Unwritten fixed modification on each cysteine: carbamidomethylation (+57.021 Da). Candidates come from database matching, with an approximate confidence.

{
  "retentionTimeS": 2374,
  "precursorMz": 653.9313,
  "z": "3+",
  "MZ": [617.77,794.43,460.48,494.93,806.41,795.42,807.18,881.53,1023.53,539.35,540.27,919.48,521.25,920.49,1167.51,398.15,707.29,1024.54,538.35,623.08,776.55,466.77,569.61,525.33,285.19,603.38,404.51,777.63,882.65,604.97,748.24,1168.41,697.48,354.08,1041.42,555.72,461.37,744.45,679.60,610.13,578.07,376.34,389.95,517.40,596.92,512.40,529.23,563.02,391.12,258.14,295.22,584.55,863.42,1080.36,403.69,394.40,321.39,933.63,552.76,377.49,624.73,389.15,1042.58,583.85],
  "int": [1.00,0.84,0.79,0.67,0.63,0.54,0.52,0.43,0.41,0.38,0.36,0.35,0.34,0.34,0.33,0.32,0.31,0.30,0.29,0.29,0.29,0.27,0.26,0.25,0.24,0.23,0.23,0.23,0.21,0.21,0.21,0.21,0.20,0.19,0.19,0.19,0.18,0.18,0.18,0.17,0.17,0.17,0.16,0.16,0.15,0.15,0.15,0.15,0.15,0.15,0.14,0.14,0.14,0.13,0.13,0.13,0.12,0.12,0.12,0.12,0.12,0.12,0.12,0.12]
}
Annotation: 258.14 b2, 376.34 y3, 521.25 y9++, 529.23 b4-H2O, 539.35 y4, 578.07 y10++, 583.85 b9++, 697.48 y6, 707.29 b5, 794.43 y7, 795.42 y7 isotope, 806.41 b6, 881.53 y8, 882.65 y8 isotope, 919.48 b7, 1041.42 y9, 1042.58 y9 isotope
Call: CPECCVICSPGTYNSR - firm, 99%
Modified residues: only the fixed ones; Elemental formula: C77H122N24O28S4; Calculated mass: 1958.7743 Da; Cleavages seen: 9 of 15

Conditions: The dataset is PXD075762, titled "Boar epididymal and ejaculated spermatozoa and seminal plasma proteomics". In terms of species, the sample is from Sus scrofa domesticus. The sample: strain: Pietrain; material: ejaculated spermatozoa; health: mature fertile; fraction: gel band 17; extract: SDS extraction, SDS-PAGE in-gel tryptic digest. Digestion was done with trypsin. For these measurements the instrument was LTQ Orbitrap Velos and fragmentation was done by CID. Expect fragment mass errors of up to 0.5 m/z.